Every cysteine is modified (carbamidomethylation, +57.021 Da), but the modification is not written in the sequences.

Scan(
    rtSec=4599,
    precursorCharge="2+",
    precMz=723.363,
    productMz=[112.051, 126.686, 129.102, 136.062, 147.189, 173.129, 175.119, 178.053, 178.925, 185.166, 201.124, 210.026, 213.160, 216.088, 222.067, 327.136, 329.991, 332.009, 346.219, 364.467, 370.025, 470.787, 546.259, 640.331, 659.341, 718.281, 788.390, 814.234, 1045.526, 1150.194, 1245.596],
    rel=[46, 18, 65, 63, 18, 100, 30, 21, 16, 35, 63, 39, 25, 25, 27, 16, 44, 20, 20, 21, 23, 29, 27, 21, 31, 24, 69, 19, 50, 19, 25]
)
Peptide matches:
#1 SIEAGTVEINEAGR - 90%
PTMs: none | Calculated mass: 1444.7158 Da | Cleavages seen: 6 of 13 | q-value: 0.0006 | From protein: Putative aldehyde dehydrogenase (SAV2122, Q99SD6) | Position in protein: 425-438 | Taxon: Staphylococcus aureus | Precursor neutral mass: 1444.711 Da
Marked peaks:
- 173.129: a(2)
- 175.119: y(1)
- 201.124: b(2)
- 546.259: y(5)
- 640.331: b(7)-H2O
- 659.341: y(6)
- 788.390: y(7)
- 1045.526: y(10)
- 1245.596: y(12)

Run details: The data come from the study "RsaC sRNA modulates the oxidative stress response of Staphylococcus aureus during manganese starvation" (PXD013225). Organism: Staphylococcus aureus. Sample conditions: material: cytoplasmic proteins; method: label-free nanoLC-MS/MS. Digestion protease: trypsin.